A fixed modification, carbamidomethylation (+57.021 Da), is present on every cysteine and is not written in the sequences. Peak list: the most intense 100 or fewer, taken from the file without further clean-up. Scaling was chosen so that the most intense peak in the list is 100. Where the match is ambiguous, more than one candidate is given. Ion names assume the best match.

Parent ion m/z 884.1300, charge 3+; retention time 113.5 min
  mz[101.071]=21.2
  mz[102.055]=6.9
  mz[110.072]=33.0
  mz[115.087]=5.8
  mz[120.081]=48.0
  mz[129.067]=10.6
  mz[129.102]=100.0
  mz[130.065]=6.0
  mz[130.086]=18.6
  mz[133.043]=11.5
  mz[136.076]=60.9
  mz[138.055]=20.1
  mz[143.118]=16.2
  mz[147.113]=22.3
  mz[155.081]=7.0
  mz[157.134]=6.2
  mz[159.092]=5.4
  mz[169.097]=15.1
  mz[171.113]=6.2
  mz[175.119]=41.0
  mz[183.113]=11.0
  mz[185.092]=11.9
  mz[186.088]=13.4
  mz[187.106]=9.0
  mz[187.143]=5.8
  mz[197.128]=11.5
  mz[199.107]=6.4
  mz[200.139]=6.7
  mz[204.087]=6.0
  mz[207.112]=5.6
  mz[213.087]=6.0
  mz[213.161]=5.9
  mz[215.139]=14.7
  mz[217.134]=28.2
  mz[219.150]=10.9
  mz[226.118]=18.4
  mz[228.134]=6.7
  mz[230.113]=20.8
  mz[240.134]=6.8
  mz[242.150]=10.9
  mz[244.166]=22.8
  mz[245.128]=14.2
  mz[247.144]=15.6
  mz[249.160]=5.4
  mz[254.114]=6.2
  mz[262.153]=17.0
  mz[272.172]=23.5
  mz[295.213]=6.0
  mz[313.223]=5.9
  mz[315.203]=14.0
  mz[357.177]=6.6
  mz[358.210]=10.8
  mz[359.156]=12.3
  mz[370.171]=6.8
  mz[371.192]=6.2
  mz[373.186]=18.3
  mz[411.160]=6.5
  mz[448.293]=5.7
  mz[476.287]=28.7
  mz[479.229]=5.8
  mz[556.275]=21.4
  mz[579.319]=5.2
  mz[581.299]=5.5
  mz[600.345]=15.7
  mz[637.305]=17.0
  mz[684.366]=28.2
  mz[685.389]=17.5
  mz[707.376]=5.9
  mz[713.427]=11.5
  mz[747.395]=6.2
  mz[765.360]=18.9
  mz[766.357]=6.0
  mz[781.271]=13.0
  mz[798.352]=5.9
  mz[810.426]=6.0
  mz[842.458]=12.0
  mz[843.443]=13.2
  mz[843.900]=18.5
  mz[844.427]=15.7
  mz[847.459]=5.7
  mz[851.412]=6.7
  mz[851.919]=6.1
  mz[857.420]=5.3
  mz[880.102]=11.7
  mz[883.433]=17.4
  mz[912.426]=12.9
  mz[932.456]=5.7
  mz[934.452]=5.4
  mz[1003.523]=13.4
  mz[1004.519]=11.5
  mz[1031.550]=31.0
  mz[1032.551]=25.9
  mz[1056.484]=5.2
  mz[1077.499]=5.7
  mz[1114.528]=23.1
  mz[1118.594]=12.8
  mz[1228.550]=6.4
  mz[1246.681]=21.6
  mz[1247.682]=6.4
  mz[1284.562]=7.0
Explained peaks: y1 +K 147.113 | y2 +P 244.166 | y3 +N 358.210 | y5 +NK 600.345 | y6 +I 713.427 | y7 +E 842.458 | y11 1246.681 | y14^2 +PFQ[+0.9840] 810.426 | b2 +KA 200.139 | b3 +L 313.223 | b4 +Y 476.287 | b7 +PSS 747.395 | b10 +VGQ 1031.550 | y1-H2O 129.102 | y1-NH3 130.086 | b2-NH3 183.113 | b3-H2O 295.213 | a4 448.293 | int EIN 357.177 | int PSSV 371.192 | int QPF 373.186 | int PSSVGQ 556.275 | imm Q 101.071 | imm E 102.055 | imm F 120.081 | imm Y 136.076 | b10 iso1 1032.551 | y11 iso1 1247.682
Best match: KALYPSSVGQPFQ[+0.9840]GAYLEINKNPK [probable]
Precursor error: -4.6 ppm | Cleavages seen: 12 of 23 | Precursor neutral mass: 2649.368 Da

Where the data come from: Sampled organism(s): Homo sapiens. Sample conditions: material: primary fibroblasts; treatment: interleukin 1-beta; extract: cytoplasmic fraction; method: Q Exactive, data-dependent, label-free. The enzyme used for digestion was trypsin. Fragmentation by HCD.